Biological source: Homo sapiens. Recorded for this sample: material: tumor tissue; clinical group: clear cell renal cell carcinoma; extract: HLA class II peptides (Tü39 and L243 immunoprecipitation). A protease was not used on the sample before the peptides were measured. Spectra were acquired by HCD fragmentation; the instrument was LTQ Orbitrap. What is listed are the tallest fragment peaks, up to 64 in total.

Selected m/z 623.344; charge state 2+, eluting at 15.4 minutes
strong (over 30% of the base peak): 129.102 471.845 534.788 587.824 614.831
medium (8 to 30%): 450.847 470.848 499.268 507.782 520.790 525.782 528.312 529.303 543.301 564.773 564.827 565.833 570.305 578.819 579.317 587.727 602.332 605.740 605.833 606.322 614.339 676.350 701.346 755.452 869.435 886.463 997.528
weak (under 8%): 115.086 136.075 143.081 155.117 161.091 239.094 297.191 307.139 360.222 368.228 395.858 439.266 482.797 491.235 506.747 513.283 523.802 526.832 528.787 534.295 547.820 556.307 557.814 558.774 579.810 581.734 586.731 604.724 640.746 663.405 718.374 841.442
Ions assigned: imm Y = 136.08, y2-H2O = 143.08, y2 = 161.09, int(PAK) = 297.19, y4 = 360.22, int(PAKA) = 368.23, int(PAKAA) = 439.27, b5 = 491.24, b10-NH3++ = 499.27, b10++ = 507.78, y6 = 528.31, y10-NH3++ = 529.30, b11-H2O++ = 534.30, b11-NH3++ = 534.79, b11++ = 543.30, b12-NH3++ = 570.31, b12++ = 578.82, b12++ 13C = 579.32, parent-H2O++ = 614.34, parent-NH3++ = 614.83, b7-NH3 = 701.35, b7 = 718.37, y8 = 755.45, b9-NH3 = 869.44, b9 = 886.46, b10-NH3 = 997.53
Ranked matches: {"GGGYRARPAKAAA": "99%"}
Mods: none
Chemical formula: C53H88N20O15
Matched intensity: 48%
Cleavages seen: 6 of 12
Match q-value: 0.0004
Source protein: Fibrinogen beta chain (FGB, P02675)
Location: 68-80
Order taken from the database: G1-R5, A6-R7, P8-A9